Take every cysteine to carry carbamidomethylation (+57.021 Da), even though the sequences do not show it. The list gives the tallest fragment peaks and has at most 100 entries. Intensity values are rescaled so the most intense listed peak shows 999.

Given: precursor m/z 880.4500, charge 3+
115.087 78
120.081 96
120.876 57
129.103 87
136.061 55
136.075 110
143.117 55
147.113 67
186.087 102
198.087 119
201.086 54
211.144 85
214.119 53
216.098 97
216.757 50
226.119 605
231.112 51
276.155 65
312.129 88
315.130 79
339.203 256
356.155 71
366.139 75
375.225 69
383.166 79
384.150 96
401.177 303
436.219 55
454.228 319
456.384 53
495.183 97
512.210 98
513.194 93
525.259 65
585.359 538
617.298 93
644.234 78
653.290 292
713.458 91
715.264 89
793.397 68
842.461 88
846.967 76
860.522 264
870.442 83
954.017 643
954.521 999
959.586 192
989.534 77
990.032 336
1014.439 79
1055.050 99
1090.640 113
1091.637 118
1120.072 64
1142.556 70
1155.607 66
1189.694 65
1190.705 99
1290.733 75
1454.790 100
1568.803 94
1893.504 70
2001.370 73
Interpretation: GGTNAEMAPQIDYTVMVFKPIVEK selected as M+1
Confidence in the match: fairly confident
Alternative assignments: GGTNAEMAPQ(+0.98)IDYTVMVFKPIVEK - doubtful
PTMs: none
Calculated mass: 2637.3182 Da
Share of listed intensity explained: 76%
Bonds covered: 15 of 23
From protein: RNA 3'-terminal phosphate cyclase (RTCA, O00442)
Protein positions: 123-146
Stretches of unproven order: G1-T3, N4-A5, P9-Y13, P20-I21
Fragment matches for the first candidate: 120.08 immonium F, 129.10 y1-H2O, 136.08 immonium Y, 147.11 y1, 186.09 int(NA), 198.09 b3-H2O, 201.09 int(AE), 211.14 int(PI), 216.10 b3, 226.12 int(PQ), 276.16 y2, 312.13 b4-H2O, 315.13 int(NAE), 339.20 int(PQI), 375.23 y3, 383.17 b5-H2O, 384.15 b5-NH3, 401.18 b5, 454.23 int(PQID), 512.21 b6-H2O, 513.19 b6-NH3, 585.36 y5, 644.23 b7-NH3, 713.46 y6, 715.26 b8-NH3, 860.52 y7, 954.02 y16 2+, 954.52 y16 2+ 13C, 959.59 y8, 989.53 y17 2+, 990.03 y17 2+ 13C, 1055.05 y18 2+, 1090.64 y9, 1091.64 y9 13C, 1189.69 y10, 1190.71 y10 13C, 1290.73 y11

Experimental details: The analysed material came from Homo sapiens. Conditions of this sample: material: prostate tissue, FFPE radical prostatectomy; method: Super-SILAC spike-in standard, Q Exactive; extract: whole cell protein extract, FASP digest, SAX fractionation. Enzymatic digestion was performed using trypsin. Fragmentation mode: HCD.